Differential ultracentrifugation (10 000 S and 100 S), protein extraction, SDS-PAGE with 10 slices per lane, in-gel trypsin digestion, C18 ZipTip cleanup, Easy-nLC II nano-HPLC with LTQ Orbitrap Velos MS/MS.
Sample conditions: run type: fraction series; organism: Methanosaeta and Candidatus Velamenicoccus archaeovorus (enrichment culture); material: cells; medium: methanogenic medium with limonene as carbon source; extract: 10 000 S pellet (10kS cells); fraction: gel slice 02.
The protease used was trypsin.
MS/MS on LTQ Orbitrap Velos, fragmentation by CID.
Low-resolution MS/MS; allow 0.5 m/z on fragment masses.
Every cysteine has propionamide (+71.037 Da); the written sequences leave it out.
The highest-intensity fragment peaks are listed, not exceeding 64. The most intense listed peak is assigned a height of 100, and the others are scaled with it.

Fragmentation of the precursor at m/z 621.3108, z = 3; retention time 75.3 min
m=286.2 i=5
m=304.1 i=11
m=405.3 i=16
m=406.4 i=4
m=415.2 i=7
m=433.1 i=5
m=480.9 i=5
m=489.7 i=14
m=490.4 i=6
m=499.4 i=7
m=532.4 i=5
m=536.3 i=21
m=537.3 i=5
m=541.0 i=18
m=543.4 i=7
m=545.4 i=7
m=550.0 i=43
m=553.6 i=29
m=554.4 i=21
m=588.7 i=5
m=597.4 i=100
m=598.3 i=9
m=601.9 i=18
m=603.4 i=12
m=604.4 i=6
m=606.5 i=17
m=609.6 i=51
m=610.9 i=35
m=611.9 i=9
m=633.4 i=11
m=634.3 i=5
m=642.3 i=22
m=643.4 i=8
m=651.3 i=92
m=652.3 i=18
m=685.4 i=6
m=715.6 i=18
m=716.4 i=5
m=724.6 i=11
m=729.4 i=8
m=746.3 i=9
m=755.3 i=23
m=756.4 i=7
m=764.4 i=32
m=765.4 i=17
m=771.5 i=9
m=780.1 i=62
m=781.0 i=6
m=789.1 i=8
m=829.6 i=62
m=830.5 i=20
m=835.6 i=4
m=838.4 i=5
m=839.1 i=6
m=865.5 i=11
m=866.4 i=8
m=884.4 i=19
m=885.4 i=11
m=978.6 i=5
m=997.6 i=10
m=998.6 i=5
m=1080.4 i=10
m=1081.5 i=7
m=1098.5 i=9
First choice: GEVEQVLELTLDMTER [very high, 99%]
Mods: none | Formula: C78H132N20O30S | Calculated monoisotopic mass: 1860.9139 Da | Residues the ladder does not order: G1-E2, Q5-V6, E15-R16
Interpreted peaks:
304.1 y2+
405.3 y3+
406.4 y3+ iso1
415.2 b4+
489.7 y8++
499.4 b9++
536.3 y4+
537.3 y4+ iso1
541.0 b10-H2O++
550.0 b10++
597.4 b11-H2O++
601.9 y10-H2O++
606.5 b11++
610.9 y10++
642.3 b6+
643.4 b6+ iso1
651.3 y5+
652.3 y5+ iso1
715.6 y12-H2O++
724.6 y12++
729.4 b13++
746.3 y6-H2O+
755.3 b7+
756.4 b7+ iso1
764.4 y6+
765.4 y6+ iso1
780.1 b14++
789.1 y13++
829.6 y14-H2O++
835.6 b15-H2O++
838.4 y14++
865.5 y7+
884.4 b8+
885.4 b8+ iso1
978.6 y8+
997.6 b9+
998.6 b9+ iso1
1098.5 b10+